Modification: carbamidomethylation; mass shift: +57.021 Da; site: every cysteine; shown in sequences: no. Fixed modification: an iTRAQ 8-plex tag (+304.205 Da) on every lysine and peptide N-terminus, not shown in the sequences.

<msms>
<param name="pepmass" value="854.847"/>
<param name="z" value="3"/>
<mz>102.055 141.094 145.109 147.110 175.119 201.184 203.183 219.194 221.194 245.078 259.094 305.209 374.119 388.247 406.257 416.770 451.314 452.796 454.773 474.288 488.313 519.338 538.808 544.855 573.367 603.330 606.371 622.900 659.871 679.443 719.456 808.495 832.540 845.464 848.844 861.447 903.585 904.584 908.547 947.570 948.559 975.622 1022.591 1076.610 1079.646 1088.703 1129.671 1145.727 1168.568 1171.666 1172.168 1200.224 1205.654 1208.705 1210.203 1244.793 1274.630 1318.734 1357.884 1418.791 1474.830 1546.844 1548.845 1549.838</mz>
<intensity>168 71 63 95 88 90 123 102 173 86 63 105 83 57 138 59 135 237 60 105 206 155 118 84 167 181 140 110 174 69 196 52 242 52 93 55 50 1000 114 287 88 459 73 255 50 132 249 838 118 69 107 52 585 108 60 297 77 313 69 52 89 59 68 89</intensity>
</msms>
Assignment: TLSLLDEELVGLAPVKTR (99%)
Mods: only the fixed ones | Formula: C101[13C]14H200N28[15N]2O34 | Matched intensity: 68% | Protein: Rubisco expression protein (cbbX, A0A6B9XT36) | Protein positions: 20-37 | Taxon: Phaeodactylum tricornutum | Neutral mass: 2561.519 Da
Identified fragments:
ion	m/z
y5	904.584
y8	1145.727
b8	1205.654
y6	975.622
b9	1318.734
y9	1244.793
b6	947.570
b7	1076.610
b5	832.540
y5(2+)	452.796
y6(2+)	488.313
b4	719.456
E immonium	102.055
y8(2+)	573.367
b2	519.338
b3	606.371
b1	406.257
y7	1088.703
y9(2+)	622.900
whole tag	305.209
precursor-H2O(3+)	848.844
b11	1474.830
y1	175.119
internal DE	245.078
y7(2+)	544.855
internal DEE	374.119
y16(2+)	1022.591
y10	1357.884
y10(2+)	679.443

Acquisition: Organism(s): Phaeodactylum tricornutum. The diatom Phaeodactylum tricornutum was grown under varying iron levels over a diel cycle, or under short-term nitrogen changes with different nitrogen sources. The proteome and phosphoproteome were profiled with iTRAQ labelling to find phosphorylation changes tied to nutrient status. The sample: material: cells. Cleaved with trypsin. Recorded on LTQ Orbitrap Velos.